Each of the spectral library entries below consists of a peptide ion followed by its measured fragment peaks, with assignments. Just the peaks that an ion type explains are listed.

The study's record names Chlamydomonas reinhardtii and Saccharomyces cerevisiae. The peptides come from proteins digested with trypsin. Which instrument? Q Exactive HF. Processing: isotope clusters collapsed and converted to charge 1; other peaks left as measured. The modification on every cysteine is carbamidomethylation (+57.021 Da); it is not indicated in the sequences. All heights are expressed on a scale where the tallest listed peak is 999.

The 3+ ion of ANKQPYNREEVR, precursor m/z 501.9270
m=112.0872 i=33 (R-17 immonium), m=136.0760 i=31 (Y immonium), m=158.0933 i=30 (a2), m=169.0615 i=36 (b2-17), m=175.1193 i=216 (y1), m=186.0883 i=41 (b2), m=226.1189 i=134 (QP internal), m=243.1443 i=25 (NK internal)
m=274.1877 i=232 (y2), m=297.1562 i=45 (b3-17), m=314.1819 i=45 (b3), m=403.2312 i=19 (y3), m=425.2148 i=21 (b4-17), m=442.2419 i=60 (b4), m=586.7941 i=50 (y9-18(2+)), m=708.3539 i=16 (y11-17(2+))
m=785.3990 i=15 (y6-17), m=789.3524 i=82 (PYNREE internal), m=965.4777 i=50 (y7), m=1045.5095 i=60 (y8-17), m=1062.5327 i=999 (y8), m=1173.5693 i=173 (y9-17), m=1190.5931 i=323 (y9), m=1318.6851 i=301 (y10)
Posterior probability: 99%

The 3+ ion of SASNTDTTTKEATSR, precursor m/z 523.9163
m=131.0817 i=999 (a2), m=159.0767 i=517 (b2), m=175.1201 i=177 (y1), m=189.0878 i=107 (TS internal), m=202.0838 i=138 (SN internal), m=228.0987 i=39 (b3-18), m=258.1465 i=47 (KE internal), m=303.1310 i=38 (SNT internal)
m=363.1986 i=40 (y3), m=434.2361 i=118 (y4), m=488.7566 i=44 (y9-18(2+)), m=497.7684 i=59 (y9(2+)), m=555.2815 i=43 (y10(2+)), m=563.2784 i=243 (y5), m=691.3734 i=195 (y6), m=698.3241 i=46 (b14(2+))
m=792.4154 i=152 (y7), m=893.4698 i=128 (y8), m=994.5148 i=100 (y9), m=1109.5531 i=121 (y10), m=1411.6604 i=272 (y13)
Posterior probability: 99%

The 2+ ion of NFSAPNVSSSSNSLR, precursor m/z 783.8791
m=120.0810 i=137 (F immonium), m=158.0923 i=13 (y1-17), m=159.0763 i=13 (SA internal), m=173.1281 i=21 (SL-28 internal), m=175.1193 i=125 (y1), m=184.1085 i=14 (PN-28 internal), m=201.1226 i=21 (SL internal), m=212.1029 i=115 (PN internal)
m=234.1237 i=311 (a2), m=245.0901 i=30 (b2-17), m=262.1185 i=289 (b2), m=311.1720 i=57 (PNV internal), m=331.1391 i=290 (b3-18), m=349.1506 i=46 (b3), m=398.2002 i=15 (PNVS internal), m=402.1759 i=81 (b4-18)
m=565.7734 i=18 (y11-17(2+)), m=572.2708 i=13 (PNVSSS internal), m=576.3082 i=26 (y5), m=609.8049 i=16 (y12(2+)), m=750.3748 i=71 (y7), m=837.4044 i=334 (y8), m=936.4744 i=67 (y9), m=1050.5125 i=64 (y10)
m=1129.5479 i=25 (y11-18), m=1147.5688 i=999 (y11), m=1218.6077 i=107 (y12), m=1305.6376 i=185 (y13)
Posterior probability: 99%

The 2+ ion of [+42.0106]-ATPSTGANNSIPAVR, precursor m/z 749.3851
m=158.0928 i=40 (y1-17), m=175.1192 i=503 (y1), m=212.1034 i=46 (TGA-18 internal), m=230.1138 i=67 (TGA internal), m=294.1448 i=110 (b3-18), m=345.2216 i=39 (y3), m=414.2010 i=63 (PSTGA internal), m=425.2491 i=59 (y4-17)
m=442.2774 i=999 (y4), m=555.3604 i=73 (y5), m=642.3345 i=223 (y13(2+)), m=756.4380 i=77 (y7), m=870.4825 i=207 (y8), m=941.5123 i=122 (y9), m=998.5460 i=266 (y10), m=1099.5891 i=128 (y11)
m=1186.6045 i=123 (y12), m=1283.6635 i=91 (y13)
Posterior probability: 99%